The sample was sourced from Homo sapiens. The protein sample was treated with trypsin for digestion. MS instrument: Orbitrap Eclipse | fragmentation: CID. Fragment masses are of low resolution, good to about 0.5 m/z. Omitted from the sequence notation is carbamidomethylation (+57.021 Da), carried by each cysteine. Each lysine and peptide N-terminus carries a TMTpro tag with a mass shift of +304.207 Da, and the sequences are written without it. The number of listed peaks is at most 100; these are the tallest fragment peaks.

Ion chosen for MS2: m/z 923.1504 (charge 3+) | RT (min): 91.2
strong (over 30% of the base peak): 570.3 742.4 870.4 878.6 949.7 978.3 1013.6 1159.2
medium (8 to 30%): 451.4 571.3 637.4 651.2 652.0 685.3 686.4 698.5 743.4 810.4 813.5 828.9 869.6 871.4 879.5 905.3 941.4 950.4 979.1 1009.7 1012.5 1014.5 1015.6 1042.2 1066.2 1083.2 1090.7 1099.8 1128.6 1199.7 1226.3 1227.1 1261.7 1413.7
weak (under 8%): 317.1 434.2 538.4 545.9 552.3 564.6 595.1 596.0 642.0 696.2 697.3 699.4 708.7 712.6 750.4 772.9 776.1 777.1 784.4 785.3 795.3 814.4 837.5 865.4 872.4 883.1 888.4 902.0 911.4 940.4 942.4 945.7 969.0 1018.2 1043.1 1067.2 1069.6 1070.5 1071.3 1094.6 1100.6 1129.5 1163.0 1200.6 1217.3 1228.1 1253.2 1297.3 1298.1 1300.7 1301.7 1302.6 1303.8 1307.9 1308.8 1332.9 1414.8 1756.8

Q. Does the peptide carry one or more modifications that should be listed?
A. No.

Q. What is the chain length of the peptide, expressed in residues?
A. 26 residues in total.

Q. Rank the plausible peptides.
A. EGCPGPLLATLDQVAAGAGDPGVAAR
Match probability: 99%
Next best: nothing close

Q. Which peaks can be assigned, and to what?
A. 878.6 -> b14^2 | 1013.6 -> b18^2 | 570.3 -> y6 | 742.4 -> y8 | 978.3 -> b17^2 | 870.4 -> y10 | 949.7 -> b16^2 | 1226.3 -> b23^2 | 571.3 -> y6 iso1 | 685.3 -> y7 | 1099.8 -> b20^2 | 871.4 -> y10 iso1 | 1042.2 -> b19^2 | 651.2 -> b3 | 1012.5 -> y12 | 813.5 -> y9 | 743.4 -> y8 iso1 | 1199.7 -> b9 | 941.4 -> y11 | 869.6 -> b14-18^2 | 1128.6 -> b8 | 1261.7 -> b24^2 | 1090.7 -> b20-18^2 | 828.9 -> b13^2 | 1413.7 -> b11 | 686.4 -> y7 iso1 | 1200.6 -> b9 iso1 | 814.4 -> y9 iso1 | 942.4 -> y11 iso1 | 317.1 -> y3 | 434.2 -> b1 | 552.3 -> y6-18 | 1129.5 -> b8 iso1 | 1301.7 -> b10 iso1 | 1414.8 -> b11 iso1 | 1300.7 -> b10 | 969.0 -> b17-18^2 | 795.3 -> y9-18

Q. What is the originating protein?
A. L-fucose kinase (FCSK, Q8N0W3), residues 580 to 605.